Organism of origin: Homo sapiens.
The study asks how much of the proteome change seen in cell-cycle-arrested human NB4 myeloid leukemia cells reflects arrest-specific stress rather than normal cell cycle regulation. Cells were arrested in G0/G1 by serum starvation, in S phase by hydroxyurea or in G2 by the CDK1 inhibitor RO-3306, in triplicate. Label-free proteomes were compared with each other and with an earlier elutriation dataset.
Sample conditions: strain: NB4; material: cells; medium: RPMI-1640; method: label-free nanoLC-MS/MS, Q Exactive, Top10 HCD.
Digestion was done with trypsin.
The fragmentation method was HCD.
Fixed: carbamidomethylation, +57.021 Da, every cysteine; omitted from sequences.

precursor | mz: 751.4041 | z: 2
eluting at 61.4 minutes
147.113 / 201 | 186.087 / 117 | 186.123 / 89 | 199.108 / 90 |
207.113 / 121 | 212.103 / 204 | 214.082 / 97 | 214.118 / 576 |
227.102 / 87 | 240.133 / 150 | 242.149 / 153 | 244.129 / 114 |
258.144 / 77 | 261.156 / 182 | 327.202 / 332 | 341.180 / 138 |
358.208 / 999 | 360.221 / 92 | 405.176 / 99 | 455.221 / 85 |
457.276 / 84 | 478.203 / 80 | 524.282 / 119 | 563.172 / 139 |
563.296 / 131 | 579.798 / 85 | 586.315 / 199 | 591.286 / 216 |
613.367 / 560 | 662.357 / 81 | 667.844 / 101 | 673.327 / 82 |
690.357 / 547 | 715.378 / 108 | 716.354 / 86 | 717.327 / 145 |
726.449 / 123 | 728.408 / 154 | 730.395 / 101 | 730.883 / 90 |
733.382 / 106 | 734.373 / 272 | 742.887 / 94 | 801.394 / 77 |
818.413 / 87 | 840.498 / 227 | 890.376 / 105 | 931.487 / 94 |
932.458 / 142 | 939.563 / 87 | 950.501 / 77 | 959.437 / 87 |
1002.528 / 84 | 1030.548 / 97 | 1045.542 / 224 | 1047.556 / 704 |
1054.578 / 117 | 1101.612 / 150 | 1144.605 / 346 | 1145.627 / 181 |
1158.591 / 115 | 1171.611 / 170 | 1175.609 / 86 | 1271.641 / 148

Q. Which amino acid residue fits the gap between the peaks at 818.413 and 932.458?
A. The match is asparagine (N): gap 114.045, residue mass 114.043.

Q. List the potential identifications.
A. [Carbamyl]-AVLQPHENIVPNK (high, 90%)

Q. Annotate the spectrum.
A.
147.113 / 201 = y(1) | 186.087 / 117 = none | 186.123 / 89 = a(2) | 199.108 / 90 = none |
207.113 / 121 = none | 212.103 / 204 = PN internal | 214.082 / 97 = none | 214.118 / 576 = b(2) |
227.102 / 87 = none | 240.133 / 150 = none | 242.149 / 153 = LQ internal | 244.129 / 114 = y(2)-NH3 |
258.144 / 77 = none | 261.156 / 182 = y(2) | 327.202 / 332 = b(3) | 341.180 / 138 = y(3)-NH3 |
358.208 / 999 = y(3) | 360.221 / 92 = none | 405.176 / 99 = none | 455.221 / 85 = none |
457.276 / 84 = y(4) | 478.203 / 80 = PHEN internal | 524.282 / 119 = y(9) 2+ | 563.172 / 139 = none |
563.296 / 131 = none | 579.798 / 85 = y(10)-NH3 2+ | 586.315 / 199 = none | 591.286 / 216 = PHENI internal |
613.367 / 560 = none | 662.357 / 81 = none | 667.844 / 101 = none | 673.327 / 82 = none |
690.357 / 547 = PHENIV internal | 715.378 / 108 = none | 716.354 / 86 = none | 717.327 / 145 = none |
726.449 / 123 = none | 728.408 / 154 = none | 730.395 / 101 = none | 730.883 / 90 = none |
733.382 / 106 = none | 734.373 / 272 = none | 742.887 / 94 = precursor-NH3 2+ | 801.394 / 77 = b(7)-NH3 |
818.413 / 87 = b(7) | 840.498 / 227 = none | 890.376 / 105 = none | 931.487 / 94 = none |
932.458 / 142 = b(8) | 939.563 / 87 = none | 950.501 / 77 = y(8) | 959.437 / 87 = none |
1002.528 / 84 = none | 1030.548 / 97 = none | 1045.542 / 224 = b(9) | 1047.556 / 704 = y(9) |
1054.578 / 117 = none | 1101.612 / 150 = none | 1144.605 / 346 = b(10) | 1145.627 / 181 = none |
1158.591 / 115 = y(10)-NH3 | 1171.611 / 170 = none | 1175.609 / 86 = y(10) | 1271.641 / 148 = none

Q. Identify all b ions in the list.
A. b2, b3, b7, b8, b9 and b10.

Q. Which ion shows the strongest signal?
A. m/z 358.208 is identified as y(3), representing the last 3 residues (PNK), charge 1+.

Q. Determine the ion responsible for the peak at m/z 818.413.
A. The peak at m/z 818.413 belongs to b(7), i.e. the first 7 residues (AVLQPHE), charge 1+.